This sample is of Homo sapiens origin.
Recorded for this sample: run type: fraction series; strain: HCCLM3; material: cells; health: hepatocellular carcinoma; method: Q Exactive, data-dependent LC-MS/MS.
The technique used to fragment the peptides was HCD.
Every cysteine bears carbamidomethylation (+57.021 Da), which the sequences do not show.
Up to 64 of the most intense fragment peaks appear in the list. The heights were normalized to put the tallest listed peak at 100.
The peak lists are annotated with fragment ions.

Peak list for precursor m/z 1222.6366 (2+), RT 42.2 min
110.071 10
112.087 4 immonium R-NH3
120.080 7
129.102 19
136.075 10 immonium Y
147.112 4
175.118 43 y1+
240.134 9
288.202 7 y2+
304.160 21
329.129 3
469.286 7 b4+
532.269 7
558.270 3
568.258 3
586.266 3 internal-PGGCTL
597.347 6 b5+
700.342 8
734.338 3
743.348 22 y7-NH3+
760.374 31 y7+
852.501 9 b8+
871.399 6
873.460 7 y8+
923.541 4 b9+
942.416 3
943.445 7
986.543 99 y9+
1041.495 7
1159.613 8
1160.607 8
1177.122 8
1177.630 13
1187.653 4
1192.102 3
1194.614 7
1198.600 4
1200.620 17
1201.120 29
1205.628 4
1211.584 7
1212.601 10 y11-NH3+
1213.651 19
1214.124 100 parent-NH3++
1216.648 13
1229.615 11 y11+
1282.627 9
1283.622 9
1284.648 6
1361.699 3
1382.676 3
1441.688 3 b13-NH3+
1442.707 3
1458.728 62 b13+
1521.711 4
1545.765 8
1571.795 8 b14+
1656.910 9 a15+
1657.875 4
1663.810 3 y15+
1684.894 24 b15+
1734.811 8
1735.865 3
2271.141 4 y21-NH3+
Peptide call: RVVNQLAAAYEQDLLPGGCTLR
ID confidence: 0.99
Elemental formula: C105H174N32O33S
Theoretical neutral mass: 2443.2642 Da
Intensity explained: 60%
Protein match: Mitochondrial disaggregase (CLPB, Q9H078)
Protein positions: 629-650
Protein's organism: Homo sapiens
Precursor neutral mass: 2443.259 Da
Residues the ladder does not order: R1-N4, L6-A7, Y10-E11, Q12-D13, P16-T20